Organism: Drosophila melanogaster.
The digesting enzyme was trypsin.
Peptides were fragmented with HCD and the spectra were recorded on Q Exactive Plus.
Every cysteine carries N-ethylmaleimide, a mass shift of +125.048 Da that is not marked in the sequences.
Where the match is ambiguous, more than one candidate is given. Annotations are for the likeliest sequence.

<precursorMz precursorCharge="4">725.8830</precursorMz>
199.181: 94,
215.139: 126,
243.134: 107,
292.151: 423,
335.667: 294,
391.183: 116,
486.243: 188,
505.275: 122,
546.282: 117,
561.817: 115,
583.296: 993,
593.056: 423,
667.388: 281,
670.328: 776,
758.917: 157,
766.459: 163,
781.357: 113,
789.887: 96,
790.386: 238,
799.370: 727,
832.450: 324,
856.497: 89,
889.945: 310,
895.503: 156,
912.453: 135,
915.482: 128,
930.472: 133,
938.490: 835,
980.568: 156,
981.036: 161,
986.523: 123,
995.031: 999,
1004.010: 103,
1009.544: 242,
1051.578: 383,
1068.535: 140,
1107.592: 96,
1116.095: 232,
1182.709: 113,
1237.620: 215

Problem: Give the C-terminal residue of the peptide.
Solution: Arginine (R)

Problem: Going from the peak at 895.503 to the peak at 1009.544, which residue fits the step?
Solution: That is a gap of 114.041, so it matches asparagine (N) (residue mass 114.043).

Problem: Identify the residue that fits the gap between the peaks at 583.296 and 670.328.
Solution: The interval measures 87.032 and matches serine (S), residue mass 87.032.

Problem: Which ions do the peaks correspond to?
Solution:
486.243 → y4
583.296 → y5
292.151 → y5^2+
670.328 → y6
335.667 → y6^2+
799.370 → y7
912.453 → y8
1237.620 → y11
789.887 → y14^2+
889.945 → y16^2+
667.388 → b6
766.459 → b7
895.503 → b8
1009.544 → b9
505.275 → b9^2+
561.817 → b10^2+
758.917 → b14^2+
832.450 → b15^2+
938.490 → b17^2+
995.031 → b18^2+
1051.578 → b19^2+
1116.095 → b20^2+
781.357 → y7-H2O
391.183 → y7-H2O^2+
986.523 → b18-NH3^2+
1107.592 → b20-NH3^2+
215.139 → int LE-CO
243.134 → int LE

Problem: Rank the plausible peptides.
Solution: VRPQSVVENLSLGHFPDLLESPSSHR
Certainty: very strong

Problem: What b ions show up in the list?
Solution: b6, b7, b8, b9, b10, b14, b15, b17, b18, b19 and b20.

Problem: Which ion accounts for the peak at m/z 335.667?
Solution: At m/z 335.667 the ion is y6^2+, which denotes the last 6 residues (SPSSHR), charge 2+.